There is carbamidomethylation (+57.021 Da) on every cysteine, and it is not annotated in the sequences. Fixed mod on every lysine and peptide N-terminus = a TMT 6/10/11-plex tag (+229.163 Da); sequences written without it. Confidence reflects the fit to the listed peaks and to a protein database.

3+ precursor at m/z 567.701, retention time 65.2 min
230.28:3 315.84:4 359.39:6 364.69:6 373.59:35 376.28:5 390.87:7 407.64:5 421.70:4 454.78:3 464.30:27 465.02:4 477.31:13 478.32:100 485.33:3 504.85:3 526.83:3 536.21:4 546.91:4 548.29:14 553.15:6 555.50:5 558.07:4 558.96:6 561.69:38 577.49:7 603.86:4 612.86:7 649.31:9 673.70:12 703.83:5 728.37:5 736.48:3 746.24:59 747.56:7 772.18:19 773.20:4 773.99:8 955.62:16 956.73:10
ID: KASPLPTATK (prob. 99%)
Monoisotopic mass: 1700.0805 Da; Share of listed intensity explained: 64%; Cleavages seen: 6 of 9; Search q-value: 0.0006; Protein match: Dolichol-phosphate mannosyltransferase subunit 1 (PAPYR_4204, A0ABQ8UKS7); Species: Paratrimastix pyriformis; Order taken from the database: A2-L5
Ions assigned: 373.59 (y5(2+) or b3(2+)), 376.28 (y1), 477.31 (y2), 478.32 (b5(2+)), 526.83 (b6(2+)), 548.29 (y3), 558.07 (y9(2+)), 561.69 (prec-H2O(3+)), 577.49 (b7(2+)), 612.86 (b8(2+)), 649.31 (y4), 746.24 (y5), 955.62 (b5)

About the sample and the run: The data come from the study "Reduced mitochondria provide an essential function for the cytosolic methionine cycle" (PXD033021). Source organism: Paratrimastix pyriformis. Sample details: material: cells; tmt channels: differential centrifugation subcellular fractions (LOPIT). The proteins had been digested by trypsin. Acquisition details: instrument Orbitrap Fusion, fragmentation CID. Fragments were measured at unit resolution, so match them within 0.5 m/z.